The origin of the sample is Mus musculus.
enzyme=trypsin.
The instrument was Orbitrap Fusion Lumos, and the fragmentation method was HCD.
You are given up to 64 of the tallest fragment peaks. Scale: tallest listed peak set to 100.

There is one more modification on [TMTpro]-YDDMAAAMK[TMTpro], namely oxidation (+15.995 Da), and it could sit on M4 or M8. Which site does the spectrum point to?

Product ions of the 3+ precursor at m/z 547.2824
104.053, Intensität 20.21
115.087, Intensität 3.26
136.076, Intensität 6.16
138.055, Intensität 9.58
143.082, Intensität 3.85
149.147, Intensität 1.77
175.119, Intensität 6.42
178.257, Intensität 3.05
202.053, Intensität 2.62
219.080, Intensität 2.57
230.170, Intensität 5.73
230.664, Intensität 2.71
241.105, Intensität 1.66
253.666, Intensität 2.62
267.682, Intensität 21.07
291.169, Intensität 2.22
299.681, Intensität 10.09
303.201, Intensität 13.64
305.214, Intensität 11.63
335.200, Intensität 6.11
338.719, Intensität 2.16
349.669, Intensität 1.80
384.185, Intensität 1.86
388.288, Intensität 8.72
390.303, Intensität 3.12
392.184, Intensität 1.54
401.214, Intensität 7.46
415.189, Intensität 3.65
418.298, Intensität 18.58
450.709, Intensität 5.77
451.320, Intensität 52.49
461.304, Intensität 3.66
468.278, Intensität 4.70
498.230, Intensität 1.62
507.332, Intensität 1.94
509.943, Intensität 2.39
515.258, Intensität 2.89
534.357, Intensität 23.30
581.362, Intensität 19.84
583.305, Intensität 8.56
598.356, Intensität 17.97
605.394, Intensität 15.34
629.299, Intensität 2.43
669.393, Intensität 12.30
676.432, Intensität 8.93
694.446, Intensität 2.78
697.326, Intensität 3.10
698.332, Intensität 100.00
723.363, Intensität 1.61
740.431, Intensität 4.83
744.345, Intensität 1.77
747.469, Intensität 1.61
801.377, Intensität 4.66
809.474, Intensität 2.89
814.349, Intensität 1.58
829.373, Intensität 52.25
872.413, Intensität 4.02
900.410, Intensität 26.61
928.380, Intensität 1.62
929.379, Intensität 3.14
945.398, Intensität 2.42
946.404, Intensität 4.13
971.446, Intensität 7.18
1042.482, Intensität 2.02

The modified residue is M8: [TMTpro]-YDDMAAAM[Oxidation]K[TMTpro]. Looking at y2 at 598.356, b4 at 829.373 and b5 at 900.410, the match is with M8, not with M4.

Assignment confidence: 99%
Peak assignments: 104.053 (immonium M), 115.087 (int(AA-CO)), 136.076 (immonium Y), 143.082 (int(AA)), 219.080 (int(AM[Oxidation])), 267.682 (y2-CH4SO++), 291.169 (y2-NH3++), 299.681 (y2++), 303.201 (y3-CH4SO++), 305.214 (cleaved tag), 335.200 (y3++), 451.320 (y1), 468.278 (b1), 534.357 (y2-CH4SO), 583.305 (b2), 598.356 (y2), 605.394 (y3-CH4SO), 669.393 (y3), 676.432 (y4-CH4SO), 698.332 (b3), 740.431 (y4), 747.469 (y5-CH4SO), 801.377 (a4), 829.373 (b4), 872.413 (a5), 900.410 (b5), 971.446 (b6), 1042.482 (b7)